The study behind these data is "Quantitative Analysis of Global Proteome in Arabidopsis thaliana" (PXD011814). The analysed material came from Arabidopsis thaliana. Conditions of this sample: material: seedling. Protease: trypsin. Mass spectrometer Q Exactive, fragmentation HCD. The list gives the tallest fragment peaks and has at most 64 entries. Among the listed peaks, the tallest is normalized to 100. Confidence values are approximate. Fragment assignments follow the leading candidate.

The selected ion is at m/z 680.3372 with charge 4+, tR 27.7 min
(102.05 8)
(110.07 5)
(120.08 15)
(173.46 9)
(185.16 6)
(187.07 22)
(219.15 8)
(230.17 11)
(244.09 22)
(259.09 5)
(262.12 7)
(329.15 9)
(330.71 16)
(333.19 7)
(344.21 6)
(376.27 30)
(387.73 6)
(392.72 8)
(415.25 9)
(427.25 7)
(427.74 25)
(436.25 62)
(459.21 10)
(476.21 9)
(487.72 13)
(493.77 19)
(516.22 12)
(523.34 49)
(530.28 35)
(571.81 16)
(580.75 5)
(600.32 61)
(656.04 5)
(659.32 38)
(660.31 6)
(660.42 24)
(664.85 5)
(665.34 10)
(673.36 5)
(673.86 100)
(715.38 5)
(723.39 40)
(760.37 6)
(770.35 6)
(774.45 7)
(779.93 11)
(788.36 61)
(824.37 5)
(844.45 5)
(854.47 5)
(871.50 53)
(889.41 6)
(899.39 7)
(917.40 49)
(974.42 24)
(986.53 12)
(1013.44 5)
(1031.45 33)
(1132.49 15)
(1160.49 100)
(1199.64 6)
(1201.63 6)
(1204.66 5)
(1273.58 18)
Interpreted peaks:
- 376.27: y1 +K[TMT6plex]
- 523.34: y2 +F
- 330.71: y3++ +H
- 774.45: y4 +N
- 387.73: y4++
- 871.50: y5 +P
- 436.25: y5++
- 986.53: y6 +D
- 493.77: y6++
- 571.81: y8++ +GV
- 1199.64: y9 +G
- 600.32: y9++
- 673.86: y10++ +F
- 723.39: y11++ +V
- 779.93: y12++ +L
- 844.45: y13++ +E
- 344.21: b1 +[TMT6plex]-N
- 415.25: b2 +A
- 530.28: b3 +D
- 659.32: b4 +E
- 788.36: b5 +E
- 917.40: b6 +E
- 974.42: b7 +G
- 1031.45: b8 +G
- 1160.49: b9 +E
- 1273.58: b10 +L
- 854.47: y5-NH3
- 427.74: y5-NH3++
- 664.85: y10-H2O++
- 665.34: y10-NH3++
- 770.35: b5-H2O
- 899.39: b6-H2O
- 1013.44: b8-H2O
- 760.37: a5
- 889.41: a6
- 1132.49: a9
- 187.07: AD internal
- 244.09: EGG internal
- 259.09: EE internal
- 262.12: FGG internal
- 329.15: GGVD internal
- 102.05: Imm-E
- 110.07: Imm-H
- 120.08: Imm-F
- 230.17: cleaved tag
Top candidate: [TMT6plex]-NADEEEGGELVFGGVDPNHFK[TMT6plex]
Match confidence: high
Chemical formula: C114[13C]8H182N28[15N]2O40
Monoisotopic mass: 2717.3339 Da
Mass error: -5.2 ppm
Intensity explained: 87%
Backbone bonds with an ion: 19 of 20
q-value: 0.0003
Observed mass: 2717.320 Da
Residues the ladder does not order: G14-V15